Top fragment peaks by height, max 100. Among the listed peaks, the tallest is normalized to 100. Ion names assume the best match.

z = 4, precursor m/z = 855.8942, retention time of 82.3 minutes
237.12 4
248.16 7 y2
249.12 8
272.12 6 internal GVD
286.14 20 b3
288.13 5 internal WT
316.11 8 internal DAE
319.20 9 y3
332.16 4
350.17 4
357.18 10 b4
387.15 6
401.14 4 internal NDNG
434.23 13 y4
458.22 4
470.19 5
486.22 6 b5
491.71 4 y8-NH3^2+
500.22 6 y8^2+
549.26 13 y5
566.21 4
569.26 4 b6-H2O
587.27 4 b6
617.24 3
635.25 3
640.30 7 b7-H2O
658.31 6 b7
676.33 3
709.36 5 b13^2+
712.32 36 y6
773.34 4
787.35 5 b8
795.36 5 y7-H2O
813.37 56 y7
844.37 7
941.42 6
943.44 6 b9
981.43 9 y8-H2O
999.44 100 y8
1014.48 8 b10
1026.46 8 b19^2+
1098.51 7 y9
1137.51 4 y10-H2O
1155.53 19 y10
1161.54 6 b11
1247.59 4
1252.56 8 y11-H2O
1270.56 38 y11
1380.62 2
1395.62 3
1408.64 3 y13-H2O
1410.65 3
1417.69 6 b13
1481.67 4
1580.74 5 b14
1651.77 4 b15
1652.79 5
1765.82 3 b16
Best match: AVDAETAEK[Formyl]AFKQYANDNGVDGVWTYDDATK 85%
PTMs: formylation on K9
Chemical formula: C149H218N38O55
Precursor error: +1.4 ppm
Explained intensity: 85%
Backbone bonds with an ion: 24 of 30
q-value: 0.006
Protein match: Immunoglobulin G-binding protein G (spg, P06654)
Location: 316-346
Measured neutral mass: 3419.548 Da
Stretches of unproven order: A1-D3, K12-Q13, D17-G19, T30-K31

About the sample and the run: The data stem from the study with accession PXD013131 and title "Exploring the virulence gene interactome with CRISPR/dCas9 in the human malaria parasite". Sample source (organism): Plasmodium falciparum 3D7. Cleavage enzyme: trypsin. Instrument used: Q Exactive HF-X. Fragmentation used: HCD.